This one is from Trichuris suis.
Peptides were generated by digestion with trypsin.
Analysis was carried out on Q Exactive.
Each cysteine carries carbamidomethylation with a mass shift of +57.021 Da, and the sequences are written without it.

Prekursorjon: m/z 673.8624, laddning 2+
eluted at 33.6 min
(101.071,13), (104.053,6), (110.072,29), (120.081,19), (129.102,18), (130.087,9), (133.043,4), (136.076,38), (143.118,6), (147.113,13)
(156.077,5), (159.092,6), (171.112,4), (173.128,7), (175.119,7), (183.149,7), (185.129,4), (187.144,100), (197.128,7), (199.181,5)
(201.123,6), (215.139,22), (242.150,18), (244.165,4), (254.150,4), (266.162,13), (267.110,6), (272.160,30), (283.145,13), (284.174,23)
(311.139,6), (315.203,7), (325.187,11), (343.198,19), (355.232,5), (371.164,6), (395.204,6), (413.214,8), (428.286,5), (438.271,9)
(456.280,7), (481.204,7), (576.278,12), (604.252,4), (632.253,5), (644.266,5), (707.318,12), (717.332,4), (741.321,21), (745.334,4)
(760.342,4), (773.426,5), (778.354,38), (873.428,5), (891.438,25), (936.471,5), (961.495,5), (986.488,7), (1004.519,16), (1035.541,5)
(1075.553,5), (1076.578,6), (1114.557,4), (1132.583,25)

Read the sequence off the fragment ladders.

A precursor at m/z 673.8624 with charge 2+ means a neutral mass of 1345.710 Da.

y series (read from the C-terminus; start 19.018, water plus a proton):
y1 147.113: +128.095 = K
y2 284.174: +137.061 = H
y3 413.214: +129.040 = E
y4 576.278: +163.064 = Y
y5 707.318: +131.040 = M
y6 778.354: +71.036 = A
y7 891.438: +113.084 = L/I
y8 1004.519: +113.081 = L/I
y9 1075.553: +71.034 = A
y10 1132.583: +57.030 = G
MH+ minus the last y ion: 214.13 = tentatively L/I + T, order unknown

b-ion ladder, read starting at the N-terminus, from a single proton (1.007):
b2 215.139: +214.132 = tentatively L/I + T, order unknown
b3 272.160: +57.021 = G
b4 343.198: +71.038 = A
b5 456.280: +113.082 = L/I

Putting the steps together: [214.132 Da]GALLAMYEHK. This is not a full sequence. L stands for leucine or isoleucine, which have the same mass.

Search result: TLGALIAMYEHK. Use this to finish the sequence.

214.132 Da is TL, whose residues add up to 214.132.
Its calculated mass is 1345.706 Da, and the precursor gives 1345.710.

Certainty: 0.99
Ion assignments:
- 104.05: Imm-M
- 110.07: Imm-H
- 129.10: y1-H2O
- 130.09: y1-NH3
- 136.08: Imm-Y
- 143.12: internal LG-CO
- 147.11: y1
- 171.11: internal LG
- 185.13: internal AL
- 187.14: a2
- 197.13: b2-H2O
- 215.14: b2
- 242.15: internal LGA
- 244.17: a3
- 254.15: b3-H2O
- 266.16: y2-H2O
- 267.11: internal EH
- 272.16: b3
- 284.17: y2
- 315.20: a4
- 325.19: b4-H2O
- 343.20: b4
- 355.23: internal LGAL
- 395.20: y3-H2O
- 413.21: y3
- 428.29: a5
- 438.27: b5-H2O
- 456.28: b5
- 576.28: y4
- 707.32: y5
- 760.34: y6-H2O
- 778.35: y6
- 873.43: y7-H2O
- 891.44: y7
- 1004.52: y8
- 1075.55: y9
- 1132.58: y10